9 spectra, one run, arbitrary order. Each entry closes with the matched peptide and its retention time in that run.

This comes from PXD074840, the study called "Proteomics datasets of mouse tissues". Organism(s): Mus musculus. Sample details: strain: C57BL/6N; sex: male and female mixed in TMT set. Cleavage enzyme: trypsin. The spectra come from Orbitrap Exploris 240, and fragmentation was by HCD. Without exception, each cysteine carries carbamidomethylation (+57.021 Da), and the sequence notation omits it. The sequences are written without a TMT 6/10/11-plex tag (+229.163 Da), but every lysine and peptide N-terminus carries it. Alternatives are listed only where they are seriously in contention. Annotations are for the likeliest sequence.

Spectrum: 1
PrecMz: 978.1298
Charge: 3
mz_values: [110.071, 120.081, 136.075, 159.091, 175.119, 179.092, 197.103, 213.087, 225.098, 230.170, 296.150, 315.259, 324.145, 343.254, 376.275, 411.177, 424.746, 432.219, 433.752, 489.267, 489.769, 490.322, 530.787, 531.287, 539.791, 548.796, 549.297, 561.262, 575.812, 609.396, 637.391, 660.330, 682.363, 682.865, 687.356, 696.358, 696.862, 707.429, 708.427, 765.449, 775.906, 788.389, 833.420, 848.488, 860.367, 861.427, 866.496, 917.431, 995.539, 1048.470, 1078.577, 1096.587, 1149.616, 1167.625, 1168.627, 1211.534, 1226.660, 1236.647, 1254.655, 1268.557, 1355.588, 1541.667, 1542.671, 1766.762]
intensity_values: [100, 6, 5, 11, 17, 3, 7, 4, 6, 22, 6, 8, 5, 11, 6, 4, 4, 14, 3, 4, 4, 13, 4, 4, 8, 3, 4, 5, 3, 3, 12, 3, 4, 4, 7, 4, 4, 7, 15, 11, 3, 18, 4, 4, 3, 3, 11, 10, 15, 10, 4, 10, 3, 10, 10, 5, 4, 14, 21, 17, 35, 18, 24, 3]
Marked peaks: 110.071 (Imm-H) | 1355.588 (y13) | 1542.671 (y14 iso1) | 230.170 (cleaved tag) | 1254.655 (b10) | 1541.667 (y14) | 788.389 (y8) | 175.119 (y1) | 1268.557 (y12) | 708.427 (b4) | 995.539 (b7) | 432.219 (y4) | 1236.647 (b10-18) | 490.322 (b2) | 637.391 (b3) | 343.254 (b1) | 159.091 (Imm-W) | 866.496 (b6) | 765.449 (b5) | 1048.470 (y10) | 1096.587 (b8) | 1168.627 (b9 iso1) | 917.431 (y9) | 1167.625 (b9) | 315.259 (a1) | 687.356 (b11-18^2+) | 197.103 (internal SH-28) | 225.098 (internal SH) | 120.081 (Imm-F) | 296.150 (internal HW-28) | 1211.534 (y11) | 324.145 (internal HW) | 136.075 (Imm-Y) | 561.262 (y5) | 696.862 (b11^2+ iso1) | 1078.577 (b8-18) | 1226.660 (a10) | 848.488 (b6-18) | 411.177 (internal SHW) | 696.358 (b11^2+) | 1149.616 (b9-18) | 861.427 (b14^2+) | 660.330 (y6) | 609.396 (a3)
Leading candidate: IFFAGTETASHWSGYMEGAVEAGER - confident, 99%
RT: 68.3 min

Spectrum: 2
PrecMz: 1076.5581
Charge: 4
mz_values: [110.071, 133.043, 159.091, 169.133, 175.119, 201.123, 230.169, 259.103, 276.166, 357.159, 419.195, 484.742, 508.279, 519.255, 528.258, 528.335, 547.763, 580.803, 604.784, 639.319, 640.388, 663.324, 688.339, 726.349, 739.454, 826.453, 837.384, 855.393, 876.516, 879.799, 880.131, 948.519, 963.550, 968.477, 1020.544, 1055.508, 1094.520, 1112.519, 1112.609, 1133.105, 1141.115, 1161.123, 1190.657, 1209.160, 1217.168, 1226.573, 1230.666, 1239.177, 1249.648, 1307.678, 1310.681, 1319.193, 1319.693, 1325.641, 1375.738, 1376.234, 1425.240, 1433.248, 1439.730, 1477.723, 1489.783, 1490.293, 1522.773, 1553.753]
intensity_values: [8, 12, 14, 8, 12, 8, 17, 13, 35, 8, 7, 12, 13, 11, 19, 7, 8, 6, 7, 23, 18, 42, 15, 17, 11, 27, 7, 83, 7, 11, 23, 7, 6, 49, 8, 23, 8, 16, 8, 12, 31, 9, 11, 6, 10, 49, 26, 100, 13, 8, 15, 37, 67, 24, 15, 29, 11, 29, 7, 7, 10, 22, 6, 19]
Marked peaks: 1239.177 (y20^2+) | 855.393 (b5) | 1319.693 (y21^2+ iso1) | 968.477 (b6) | 1226.573 (b9) | 1319.193 (y21^2+) | 276.166 (y2) | 1141.115 (y18^2+) | 1433.248 (y23^2+) | 1376.234 (y22^2+ iso1) | 826.453 (y20^3+) | 1230.666 (y20-17^2+) | 1325.641 (b10) | 639.319 (b3) | 880.131 (y21^3+ iso1) | 1055.508 (b7) | 1490.293 (y24^2+ iso1) | 1553.753 (b12) | 726.349 (b4) | 230.169 (cleaved tag) | 1310.681 (y21-17^2+) | 1375.738 (y22^2+) | 688.339 (y5) | 159.091 (Imm-W) | 508.279 (b2) | 259.103 (internal SGN) | 133.043 (Imm-C(cam)) | 175.119 (y1) | 879.799 (y21^3+) | 1190.657 (y19^2+) | 1489.783 (y24^2+) | 357.159 (internal CPV) | 1020.544 (y15^2+) | 1094.520 (b8-18) | 201.123 (internal LS) | 1112.609 (y17^2+) | 837.384 (b5-18) | 1477.723 (y12-17)
Leading candidate: MFMSELSGNVIDICPVGALTSKPYAFTARPWETR - confident, 99%
RT: 80.1 min

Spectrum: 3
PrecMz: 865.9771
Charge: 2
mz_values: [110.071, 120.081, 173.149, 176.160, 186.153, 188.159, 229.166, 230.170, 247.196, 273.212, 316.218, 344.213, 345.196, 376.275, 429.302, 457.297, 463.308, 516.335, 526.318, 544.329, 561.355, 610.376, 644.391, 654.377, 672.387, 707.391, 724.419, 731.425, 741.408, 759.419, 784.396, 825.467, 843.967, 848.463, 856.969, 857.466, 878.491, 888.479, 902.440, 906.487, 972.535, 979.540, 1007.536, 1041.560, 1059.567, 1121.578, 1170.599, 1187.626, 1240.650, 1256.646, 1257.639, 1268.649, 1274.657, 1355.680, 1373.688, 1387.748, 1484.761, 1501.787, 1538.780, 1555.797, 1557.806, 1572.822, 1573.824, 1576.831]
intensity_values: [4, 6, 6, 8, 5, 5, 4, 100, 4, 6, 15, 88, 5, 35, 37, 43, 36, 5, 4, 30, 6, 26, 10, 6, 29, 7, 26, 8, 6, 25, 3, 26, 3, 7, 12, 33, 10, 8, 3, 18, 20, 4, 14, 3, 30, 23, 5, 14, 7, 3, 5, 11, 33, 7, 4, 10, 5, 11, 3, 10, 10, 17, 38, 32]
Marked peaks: 230.170 (cleaved tag) | 344.213 (b1) | 457.297 (b2) | 429.302 (a2) | 463.308 (y2) | 376.275 (y1) | 857.466 (precursor-17^2+) | 1274.657 (y9) | 544.329 (b3) | 1059.567 (y7) | 672.387 (b4) | 610.376 (y3) | 825.467 (y5) | 724.419 (y4) | 759.419 (b5) | 1121.578 (b8) | 972.535 (y6) | 906.487 (b6) | 316.218 (a1) | 1007.536 (b7) | 1187.626 (y8) | 856.969 (precursor-18^2+) | 1268.649 (b9) | 644.391 (a4) | 1387.748 (y10) | 878.491 (a6) | 731.425 (a5) | 888.479 (b6-18) | 1240.650 (a9) | 1355.680 (b10) | 707.391 (y4-17) | 654.377 (b4-18) | 741.408 (b5-18) | 120.081 (Imm-F) | 1257.639 (y9-17) | 1170.599 (y8-17) | 516.335 (a3) | 526.318 (b3-18) | 979.540 (a7) | 1256.646 (y9-18) | 1041.560 (y7-18)
Leading candidate: NISQSFTNFSK - confident, 99%
RT: 50.4 min

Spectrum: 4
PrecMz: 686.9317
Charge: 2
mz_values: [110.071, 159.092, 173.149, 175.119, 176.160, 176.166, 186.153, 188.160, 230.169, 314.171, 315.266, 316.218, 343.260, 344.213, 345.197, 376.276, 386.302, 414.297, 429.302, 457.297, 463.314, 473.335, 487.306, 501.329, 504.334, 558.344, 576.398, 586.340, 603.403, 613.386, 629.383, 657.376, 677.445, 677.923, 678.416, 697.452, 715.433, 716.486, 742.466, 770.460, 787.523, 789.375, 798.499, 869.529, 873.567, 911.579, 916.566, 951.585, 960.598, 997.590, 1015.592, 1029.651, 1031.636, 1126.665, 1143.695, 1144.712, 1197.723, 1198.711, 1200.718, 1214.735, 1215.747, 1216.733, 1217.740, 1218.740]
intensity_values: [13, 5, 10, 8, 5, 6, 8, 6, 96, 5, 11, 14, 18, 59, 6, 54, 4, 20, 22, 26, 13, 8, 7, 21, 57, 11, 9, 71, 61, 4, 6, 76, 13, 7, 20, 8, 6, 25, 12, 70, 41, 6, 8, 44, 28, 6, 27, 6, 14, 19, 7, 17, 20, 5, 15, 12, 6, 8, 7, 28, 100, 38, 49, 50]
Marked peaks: 230.169 (cleaved tag) | 657.376 (b4) | 586.340 (b3) | 770.460 (b5) | 603.403 (y3) | 344.213 (b1) | 504.334 (y2) | 376.276 (y1) | 869.529 (b6) | 787.523 (y5) | 916.566 (y6) | 457.297 (b2) | 716.486 (y4) | 429.302 (a2) | 678.416 (precursor-17^2+) | 997.590 (b7) | 1029.651 (y7) | 316.218 (a1) | 742.466 (a5) | 558.344 (a3) | 677.923 (precursor-18^2+) | 487.306 (y2-17) | 629.383 (a4) | 314.171 (internal LEA)
Leading candidate: NLEAIVQK - confident, 99%
RT: 48.6 min

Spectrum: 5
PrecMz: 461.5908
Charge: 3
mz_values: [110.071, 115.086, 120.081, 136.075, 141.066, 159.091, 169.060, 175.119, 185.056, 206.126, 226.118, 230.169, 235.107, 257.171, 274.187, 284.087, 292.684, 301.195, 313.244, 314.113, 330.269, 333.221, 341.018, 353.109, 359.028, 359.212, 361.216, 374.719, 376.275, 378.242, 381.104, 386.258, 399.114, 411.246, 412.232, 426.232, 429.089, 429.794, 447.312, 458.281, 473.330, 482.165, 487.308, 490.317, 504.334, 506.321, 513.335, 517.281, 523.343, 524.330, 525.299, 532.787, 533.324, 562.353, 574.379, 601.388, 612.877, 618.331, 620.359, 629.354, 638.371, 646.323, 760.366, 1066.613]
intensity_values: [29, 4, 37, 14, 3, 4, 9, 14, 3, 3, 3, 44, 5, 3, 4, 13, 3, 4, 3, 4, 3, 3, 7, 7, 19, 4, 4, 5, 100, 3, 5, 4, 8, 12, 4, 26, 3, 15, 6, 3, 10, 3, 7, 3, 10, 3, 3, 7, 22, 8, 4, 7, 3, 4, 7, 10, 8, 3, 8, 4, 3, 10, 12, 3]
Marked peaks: 230.169 (cleaved tag) | 110.071 (Imm-H) | 175.119 (y1) | 411.246 (y3) | 760.366 (b5) | 646.323 (b4) | 524.330 (y4) | 517.281 (b3) | 359.212 (b1) | 274.187 (y2) | 206.126 (y3^2+) | 618.331 (a4) | 506.321 (y4-18)
Leading candidate: ETGENVLHVR - confident, 99%
RT: 30.1 min

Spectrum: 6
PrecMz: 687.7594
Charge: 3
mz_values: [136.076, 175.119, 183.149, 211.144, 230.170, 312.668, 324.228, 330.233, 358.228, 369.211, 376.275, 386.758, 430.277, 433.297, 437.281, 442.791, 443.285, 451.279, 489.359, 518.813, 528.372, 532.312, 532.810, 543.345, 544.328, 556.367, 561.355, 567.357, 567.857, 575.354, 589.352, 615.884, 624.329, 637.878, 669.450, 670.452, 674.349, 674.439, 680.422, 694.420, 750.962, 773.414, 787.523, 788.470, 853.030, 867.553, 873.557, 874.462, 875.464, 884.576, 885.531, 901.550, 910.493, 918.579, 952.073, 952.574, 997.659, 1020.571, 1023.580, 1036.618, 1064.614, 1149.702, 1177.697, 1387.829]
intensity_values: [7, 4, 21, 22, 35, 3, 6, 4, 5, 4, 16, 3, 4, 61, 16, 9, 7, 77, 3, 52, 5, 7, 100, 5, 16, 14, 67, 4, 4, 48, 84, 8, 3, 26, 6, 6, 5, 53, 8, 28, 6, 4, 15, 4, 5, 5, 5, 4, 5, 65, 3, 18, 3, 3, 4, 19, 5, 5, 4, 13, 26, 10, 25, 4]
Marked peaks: 532.810 (b5^2+) | 589.352 (b6^2+) | 451.279 (b4^2+) | 561.355 (y3) | 884.576 (y6) | 433.297 (y2) | 674.439 (y4) | 230.170 (cleaved tag) | 694.420 (b8^2+) | 1064.614 (b5) | 637.878 (b7^2+) | 1177.697 (b6) | 211.144 (internal LP) | 183.149 (internal LP-28) | 901.550 (b4) | 544.328 (y3-17) | 376.275 (y1) | 787.523 (y5) | 1036.618 (a5) | 1149.702 (a6) | 442.791 (y6^2+) | 136.076 (Imm-Y) | 324.228 (internal LPL) | 750.962 (b9^2+) | 358.228 (b1) | 867.553 (y6-17) | 997.659 (y7) | 873.557 (a4) | 543.345 (y3-18) | 330.233 (a1) | 1387.829 (b8) | 386.758 (b3^2+)
Leading candidate: QKGEYLPLLQGK - confident, 99%
Likely co-fragmented peptide: GVGIISEGNETVEDIAAR [z=3] - 175.119 (y1) | 430.277 (y4) | 556.367 (b4) | 669.450 (b5) | 674.349 (y6) | 773.414 (y7) | 874.462 (y8)
RT: 54.3 min

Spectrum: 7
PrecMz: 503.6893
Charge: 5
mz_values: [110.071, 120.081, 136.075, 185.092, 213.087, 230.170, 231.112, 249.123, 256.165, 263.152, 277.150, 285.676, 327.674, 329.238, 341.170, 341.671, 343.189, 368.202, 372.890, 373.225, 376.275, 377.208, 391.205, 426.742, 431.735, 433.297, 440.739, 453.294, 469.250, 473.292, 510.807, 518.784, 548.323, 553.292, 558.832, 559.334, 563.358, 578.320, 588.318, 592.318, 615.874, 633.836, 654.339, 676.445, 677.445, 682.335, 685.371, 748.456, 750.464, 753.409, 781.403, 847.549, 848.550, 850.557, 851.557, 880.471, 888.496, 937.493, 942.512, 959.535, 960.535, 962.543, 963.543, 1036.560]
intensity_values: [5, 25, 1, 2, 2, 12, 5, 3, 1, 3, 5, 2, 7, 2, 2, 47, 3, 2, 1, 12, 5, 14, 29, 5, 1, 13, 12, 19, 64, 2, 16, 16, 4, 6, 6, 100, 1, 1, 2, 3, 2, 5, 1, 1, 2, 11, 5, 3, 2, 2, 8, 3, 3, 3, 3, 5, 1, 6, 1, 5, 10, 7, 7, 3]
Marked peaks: 559.334 (y6^2+) | 469.250 (b7^2+) | 341.671 (b4^2+) | 391.205 (b5^2+) | 120.081 (Imm-F) | 453.294 (y4^2+) | 518.784 (b8^2+) | 510.807 (y5^2+) | 433.297 (y2) | 230.170 (cleaved tag) | 373.225 (y6^3+) | 440.739 (b6^2+) | 682.335 (b4) | 781.403 (b5) | 553.292 (b3) | 937.493 (b7) | 376.275 (y1) | 633.836 (b10-18^2+) | 685.371 (internal PDKD) | 880.471 (b6) | 277.150 (b3^2+) | 110.071 (Imm-H) | 231.112 (internal FT-18) | 548.323 (y3) | 592.318 (b9^2+) | 1036.560 (b8) | 249.123 (internal FT) | 185.092 (internal PD-28) | 588.318 (internal DKD) | 213.087 (internal PD) | 753.409 (a5) | 615.874 (y7^2+) | 473.292 (internal DK) | 431.735 (b6-18^2+) | 256.165 (internal VVG) | 654.339 (a4)
Leading candidate: EGHEVVGVFTIPDKDGK - confident, 99%
RT: 50.3 min

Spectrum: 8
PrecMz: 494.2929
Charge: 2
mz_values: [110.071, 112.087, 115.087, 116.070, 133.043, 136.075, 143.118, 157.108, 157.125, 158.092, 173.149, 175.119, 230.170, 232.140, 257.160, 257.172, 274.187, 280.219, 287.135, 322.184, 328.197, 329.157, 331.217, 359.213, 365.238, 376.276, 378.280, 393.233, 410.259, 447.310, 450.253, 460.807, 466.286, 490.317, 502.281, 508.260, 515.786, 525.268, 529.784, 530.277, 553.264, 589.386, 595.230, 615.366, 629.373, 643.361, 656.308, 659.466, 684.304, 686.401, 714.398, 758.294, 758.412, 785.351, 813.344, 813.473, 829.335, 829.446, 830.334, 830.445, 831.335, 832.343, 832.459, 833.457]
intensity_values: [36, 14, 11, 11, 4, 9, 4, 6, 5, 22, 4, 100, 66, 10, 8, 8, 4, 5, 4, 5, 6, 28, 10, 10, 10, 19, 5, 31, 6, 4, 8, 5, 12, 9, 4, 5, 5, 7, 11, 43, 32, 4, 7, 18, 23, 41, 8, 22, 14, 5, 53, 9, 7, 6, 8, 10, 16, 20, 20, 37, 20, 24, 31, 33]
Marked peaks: 175.119 (y1) | 230.170 (cleaved tag) | 714.398 (b5) | 530.277 (b3) | 643.361 (b4) | 629.373 (y6) | 158.092 (y1-17) | 615.366 (a4) | 112.087 (Imm-R-17) | 359.213 (b1) | 331.217 (a1) | 813.473 (b6) | 257.160 (y2-17) | 328.197 (y3-17) | 157.108 (y1-18) | 686.401 (a5) | 274.187 (y2) | 502.281 (a3)
Leading candidate: EGNIAVR - fairly confident, 95%
RT: 23.9 min

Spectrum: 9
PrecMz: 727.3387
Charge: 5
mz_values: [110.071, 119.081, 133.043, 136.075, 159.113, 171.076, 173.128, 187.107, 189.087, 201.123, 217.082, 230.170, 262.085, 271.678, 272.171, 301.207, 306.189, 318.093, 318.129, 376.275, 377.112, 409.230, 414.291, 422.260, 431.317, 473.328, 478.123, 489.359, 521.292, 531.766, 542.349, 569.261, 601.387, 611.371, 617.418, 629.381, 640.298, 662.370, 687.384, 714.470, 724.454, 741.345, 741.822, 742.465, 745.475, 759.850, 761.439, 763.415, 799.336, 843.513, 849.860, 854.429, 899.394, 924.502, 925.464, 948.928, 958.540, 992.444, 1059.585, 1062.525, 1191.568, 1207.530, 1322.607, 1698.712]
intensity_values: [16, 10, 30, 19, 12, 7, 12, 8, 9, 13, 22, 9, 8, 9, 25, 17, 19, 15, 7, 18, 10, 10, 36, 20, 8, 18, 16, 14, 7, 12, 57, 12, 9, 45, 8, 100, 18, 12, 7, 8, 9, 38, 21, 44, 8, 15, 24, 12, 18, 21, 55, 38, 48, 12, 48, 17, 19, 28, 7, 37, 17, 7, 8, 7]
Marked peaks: 629.381 (b4) | 542.349 (b3) | 849.860 (y14^2+) | 925.464 (y8) | 899.394 (y15^2+) | 611.371 (b4-18) | 742.465 (b5) | 854.429 (y7) | 741.345 (y6) | 1062.525 (y9) | 414.291 (b2) | 133.043 (Imm-C(cam)) | 992.444 (y17^2+) | 272.171 (y2) | 217.082 (internal TD) | 741.822 (y12^2+) | 843.513 (b6) | 958.540 (b7) | 640.298 (y5) | 799.336 (y13^2+) | 948.928 (y16^2+) | 1191.568 (y10) | 301.207 (b1) | 110.071 (Imm-H) | 478.123 (internal CSDD) | 318.093 (internal SDD) | 201.123 (internal SL) | 531.766 (y9^2+) | 159.113 (internal SV-28) | 173.128 (internal SL-28) | 569.261 (y4) | 409.230 (y3) | 377.112 (internal DTC) | 601.387 (a4) | 230.170 (cleaved tag) | 189.087 (internal TD-28) | 724.454 (b5-18) | 714.470 (a5) | 187.107 (internal SV) | 1322.607 (y11) | 262.085 (internal TC) | 1698.712 (y14) | 1059.585 (b8) | 1207.530 (y21^2+) | 318.129 (internal TDT)
Leading candidate: AIQSLTDTCSDDLSVVTDCMEHALTACHPR - confident, 99%
RT: 71.1 min